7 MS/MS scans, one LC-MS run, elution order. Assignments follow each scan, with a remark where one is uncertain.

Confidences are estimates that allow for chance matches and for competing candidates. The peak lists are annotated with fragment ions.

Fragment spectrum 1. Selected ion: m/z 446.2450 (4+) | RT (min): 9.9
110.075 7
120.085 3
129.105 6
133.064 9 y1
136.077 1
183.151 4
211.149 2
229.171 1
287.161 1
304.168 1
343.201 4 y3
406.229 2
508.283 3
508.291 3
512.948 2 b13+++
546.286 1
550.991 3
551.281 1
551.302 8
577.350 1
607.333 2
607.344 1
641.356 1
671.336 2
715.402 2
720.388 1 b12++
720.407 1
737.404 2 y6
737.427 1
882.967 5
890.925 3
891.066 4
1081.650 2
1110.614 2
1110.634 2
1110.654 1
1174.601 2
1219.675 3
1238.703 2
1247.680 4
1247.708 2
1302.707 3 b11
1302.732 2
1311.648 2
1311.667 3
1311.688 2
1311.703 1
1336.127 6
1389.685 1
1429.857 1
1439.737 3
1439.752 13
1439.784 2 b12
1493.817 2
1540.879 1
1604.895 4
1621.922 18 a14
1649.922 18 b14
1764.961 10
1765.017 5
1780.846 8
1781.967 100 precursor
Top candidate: KPM[Oxidation]RAAQFVTRHPIN (strong, 90%)
Theoretical neutral mass: 1780.9519 Da
Taxon: Homo sapiens
Residues the ladder does not order: K1-V9, T10-R11

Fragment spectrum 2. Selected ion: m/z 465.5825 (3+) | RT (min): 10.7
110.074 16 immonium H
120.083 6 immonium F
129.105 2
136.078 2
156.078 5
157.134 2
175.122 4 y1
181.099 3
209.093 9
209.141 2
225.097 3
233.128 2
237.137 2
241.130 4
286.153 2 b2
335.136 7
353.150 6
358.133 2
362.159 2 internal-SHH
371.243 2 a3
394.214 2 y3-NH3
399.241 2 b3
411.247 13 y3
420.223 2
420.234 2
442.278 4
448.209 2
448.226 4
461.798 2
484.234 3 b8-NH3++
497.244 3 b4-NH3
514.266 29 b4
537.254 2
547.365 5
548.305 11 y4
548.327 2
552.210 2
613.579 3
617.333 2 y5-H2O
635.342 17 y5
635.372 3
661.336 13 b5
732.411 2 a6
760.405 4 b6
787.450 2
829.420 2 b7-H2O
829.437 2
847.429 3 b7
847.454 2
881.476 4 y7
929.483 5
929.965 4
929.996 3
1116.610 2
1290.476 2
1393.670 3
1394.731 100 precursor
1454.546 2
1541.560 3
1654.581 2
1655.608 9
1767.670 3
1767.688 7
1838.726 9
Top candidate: RELDFVSHHVR (very strong, 99%)
Theoretical neutral mass: 1393.7215 Da
Taxon: Homo sapiens
Residues the ladder does not order: R1-E2, H9-V10

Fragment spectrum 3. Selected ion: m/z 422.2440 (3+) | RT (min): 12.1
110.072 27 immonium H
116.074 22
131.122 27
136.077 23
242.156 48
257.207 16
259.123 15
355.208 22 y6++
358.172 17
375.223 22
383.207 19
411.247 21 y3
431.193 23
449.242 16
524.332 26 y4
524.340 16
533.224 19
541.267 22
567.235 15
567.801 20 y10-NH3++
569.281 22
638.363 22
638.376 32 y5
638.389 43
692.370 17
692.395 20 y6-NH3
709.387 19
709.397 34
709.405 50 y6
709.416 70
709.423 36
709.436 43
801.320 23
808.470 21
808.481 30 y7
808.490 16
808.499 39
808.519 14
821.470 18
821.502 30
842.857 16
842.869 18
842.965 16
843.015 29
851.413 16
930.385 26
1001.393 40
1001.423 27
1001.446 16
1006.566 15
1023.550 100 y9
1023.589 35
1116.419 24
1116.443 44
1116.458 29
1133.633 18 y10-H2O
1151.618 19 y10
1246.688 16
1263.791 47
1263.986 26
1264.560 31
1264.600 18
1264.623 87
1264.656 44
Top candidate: LQNTVANLHVR (very strong, 98%)
Theoretical neutral mass: 1263.7048 Da
Taxon: Homo sapiens
Residues the ladder does not order: N3-T4, H9-R11

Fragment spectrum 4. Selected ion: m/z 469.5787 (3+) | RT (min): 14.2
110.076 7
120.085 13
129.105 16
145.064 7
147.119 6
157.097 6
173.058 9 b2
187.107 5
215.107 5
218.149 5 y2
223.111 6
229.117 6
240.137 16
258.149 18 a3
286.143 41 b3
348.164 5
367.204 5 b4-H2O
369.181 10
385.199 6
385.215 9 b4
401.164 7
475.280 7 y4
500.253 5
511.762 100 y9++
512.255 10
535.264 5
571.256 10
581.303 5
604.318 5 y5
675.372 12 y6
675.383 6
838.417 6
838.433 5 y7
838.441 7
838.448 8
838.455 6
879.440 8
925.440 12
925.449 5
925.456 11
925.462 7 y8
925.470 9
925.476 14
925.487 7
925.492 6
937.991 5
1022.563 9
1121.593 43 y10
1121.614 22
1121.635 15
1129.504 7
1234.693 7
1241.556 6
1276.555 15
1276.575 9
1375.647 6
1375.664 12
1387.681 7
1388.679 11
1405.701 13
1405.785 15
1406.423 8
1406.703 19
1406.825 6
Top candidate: DGLVPSYAEKEAK (very strong, 99%)
Theoretical neutral mass: 1405.7089 Da
Taxon: Homo sapiens
Residues the ladder does not order: D1-G2, K10-E11, A12-K13

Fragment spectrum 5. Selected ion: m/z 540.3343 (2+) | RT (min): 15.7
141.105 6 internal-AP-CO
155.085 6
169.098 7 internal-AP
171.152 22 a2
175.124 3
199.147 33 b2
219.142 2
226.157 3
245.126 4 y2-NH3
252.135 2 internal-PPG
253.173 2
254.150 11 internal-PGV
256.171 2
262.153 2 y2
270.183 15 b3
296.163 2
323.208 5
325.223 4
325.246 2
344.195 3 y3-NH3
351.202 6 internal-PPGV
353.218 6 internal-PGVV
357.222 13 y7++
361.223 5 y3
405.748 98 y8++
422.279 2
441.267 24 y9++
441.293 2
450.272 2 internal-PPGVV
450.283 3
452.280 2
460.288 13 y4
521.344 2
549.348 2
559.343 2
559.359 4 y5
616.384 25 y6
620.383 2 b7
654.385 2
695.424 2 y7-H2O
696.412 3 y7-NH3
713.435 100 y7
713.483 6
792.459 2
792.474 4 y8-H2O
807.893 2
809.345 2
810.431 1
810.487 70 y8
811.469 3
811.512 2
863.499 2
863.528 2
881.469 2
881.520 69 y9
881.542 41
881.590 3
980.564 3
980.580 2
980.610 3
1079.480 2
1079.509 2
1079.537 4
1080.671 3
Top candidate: VVAPPGVVVSR (very strong, 99%)
Theoretical neutral mass: 1078.6499 Da
Taxon: Homo sapiens
Residues the ladder does not order: S10-R11

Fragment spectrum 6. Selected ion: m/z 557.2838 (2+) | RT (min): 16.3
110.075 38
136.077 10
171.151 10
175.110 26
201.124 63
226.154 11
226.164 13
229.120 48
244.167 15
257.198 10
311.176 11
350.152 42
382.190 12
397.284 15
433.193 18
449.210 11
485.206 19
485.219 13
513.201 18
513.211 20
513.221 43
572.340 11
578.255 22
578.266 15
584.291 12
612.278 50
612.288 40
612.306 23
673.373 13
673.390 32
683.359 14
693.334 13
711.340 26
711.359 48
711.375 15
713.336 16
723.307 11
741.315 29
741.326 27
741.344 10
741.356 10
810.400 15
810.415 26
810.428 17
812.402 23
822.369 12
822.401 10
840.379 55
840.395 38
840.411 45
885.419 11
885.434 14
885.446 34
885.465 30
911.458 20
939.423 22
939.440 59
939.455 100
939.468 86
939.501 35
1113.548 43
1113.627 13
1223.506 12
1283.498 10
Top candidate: none found

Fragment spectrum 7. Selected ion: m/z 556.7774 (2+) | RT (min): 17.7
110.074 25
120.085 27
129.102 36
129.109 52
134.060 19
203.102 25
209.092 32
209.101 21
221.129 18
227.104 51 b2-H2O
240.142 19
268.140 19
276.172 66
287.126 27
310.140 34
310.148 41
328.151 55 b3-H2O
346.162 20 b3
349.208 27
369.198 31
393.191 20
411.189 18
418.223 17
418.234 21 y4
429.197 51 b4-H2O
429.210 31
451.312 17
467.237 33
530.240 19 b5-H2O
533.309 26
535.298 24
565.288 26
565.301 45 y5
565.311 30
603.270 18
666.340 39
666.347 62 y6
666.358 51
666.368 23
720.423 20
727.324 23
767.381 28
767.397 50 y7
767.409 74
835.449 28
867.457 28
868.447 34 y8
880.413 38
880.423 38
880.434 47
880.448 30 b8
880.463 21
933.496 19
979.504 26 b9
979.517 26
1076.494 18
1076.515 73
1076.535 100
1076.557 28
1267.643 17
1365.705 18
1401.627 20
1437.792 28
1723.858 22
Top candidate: [Acetyl]-TTTTTFKGVD (very strong, 99%)
Theoretical neutral mass: 1111.5397 Da
Taxon: Homo sapiens
Residues the ladder does not order: T1-T2, K7-G8

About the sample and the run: Species of origin: Homo sapiens. The analysis was done without digesting the sample with a protease. Spectra from TripleTOF 5600.